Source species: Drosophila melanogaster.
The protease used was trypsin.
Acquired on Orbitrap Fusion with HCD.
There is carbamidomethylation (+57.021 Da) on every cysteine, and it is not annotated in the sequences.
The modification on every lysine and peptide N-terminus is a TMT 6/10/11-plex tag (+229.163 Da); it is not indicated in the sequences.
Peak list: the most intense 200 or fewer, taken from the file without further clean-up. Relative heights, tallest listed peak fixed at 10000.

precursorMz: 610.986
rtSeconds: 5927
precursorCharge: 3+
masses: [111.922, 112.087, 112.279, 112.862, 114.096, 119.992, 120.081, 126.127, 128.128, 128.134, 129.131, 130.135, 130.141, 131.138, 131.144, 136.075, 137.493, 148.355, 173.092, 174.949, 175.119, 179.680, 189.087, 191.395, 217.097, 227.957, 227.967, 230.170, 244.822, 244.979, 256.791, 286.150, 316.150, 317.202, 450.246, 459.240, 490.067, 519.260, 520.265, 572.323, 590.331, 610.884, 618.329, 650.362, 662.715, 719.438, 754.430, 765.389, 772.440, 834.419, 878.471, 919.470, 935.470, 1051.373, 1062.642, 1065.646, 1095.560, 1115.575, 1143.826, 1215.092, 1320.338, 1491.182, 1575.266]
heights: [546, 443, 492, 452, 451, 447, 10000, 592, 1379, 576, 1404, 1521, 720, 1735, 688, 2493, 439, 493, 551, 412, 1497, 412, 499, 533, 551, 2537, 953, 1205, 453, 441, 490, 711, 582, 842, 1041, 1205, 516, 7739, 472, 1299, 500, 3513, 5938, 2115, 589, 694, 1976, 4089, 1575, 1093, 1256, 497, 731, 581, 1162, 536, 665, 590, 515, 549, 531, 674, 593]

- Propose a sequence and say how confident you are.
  {"SSDVFSTIDSIFQR": "almost certain"}

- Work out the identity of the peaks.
  120.081 → Imm-F
519.260 → b3
618.329 → b4
650.362 → y5
131.138 → reporter ion
130.135 → reporter ion
175.119 → y1
129.131 → reporter ion
128.128 → reporter ion
878.471 → y7
230.170 → cleaved tag
834.419 → b6-H2O
450.246 → y3
317.202 → b1
935.470 → b7-H2O
130.141 → reporter ion
286.150 → y2-NH3
131.144 → reporter ion
126.127 → reporter ion
316.150 → IDS internal
128.134 → reporter ion
590.331 → a4
189.087 → ST internal
520.265 → b3 isotope
112.087 → Imm-R-NH3

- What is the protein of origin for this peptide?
  Adenylate kinase 2 (Ak2, Q9U915), residues 219 to 232.

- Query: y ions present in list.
  y1, y3, y5 and y7.